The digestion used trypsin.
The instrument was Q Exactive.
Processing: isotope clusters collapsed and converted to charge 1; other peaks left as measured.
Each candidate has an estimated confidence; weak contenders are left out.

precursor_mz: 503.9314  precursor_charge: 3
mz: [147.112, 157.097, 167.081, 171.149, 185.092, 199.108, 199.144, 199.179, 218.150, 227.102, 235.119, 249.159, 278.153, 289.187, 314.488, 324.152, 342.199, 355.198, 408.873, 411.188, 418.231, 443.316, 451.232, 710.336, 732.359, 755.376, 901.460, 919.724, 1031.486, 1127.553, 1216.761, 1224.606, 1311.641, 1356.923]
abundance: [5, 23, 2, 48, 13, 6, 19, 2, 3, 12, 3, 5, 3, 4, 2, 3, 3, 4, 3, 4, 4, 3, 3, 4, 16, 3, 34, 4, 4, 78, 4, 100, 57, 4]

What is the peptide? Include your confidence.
{"VVSPPEPEKEEAAK": "99%"}

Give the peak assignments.
147.112 is y1, 157.097 is internal-SP-CO, 167.081 is internal-SP-H2O, 171.149 is a2, 185.092 is internal-SP, 199.108 is internal-PE-CO, 199.144 is b2, 218.150 is y2, 227.102 is internal-PE, 289.187 is y3, 355.198 is internal-PEK, 408.873 is y11+++, 411.188 is internal-SPPE, 418.231 is y4, 451.232 is y8++, 710.336 is internal-PEPEKE, 901.460 is y8, 1127.553 is y10, 1224.606 is y11, 1311.641 is y12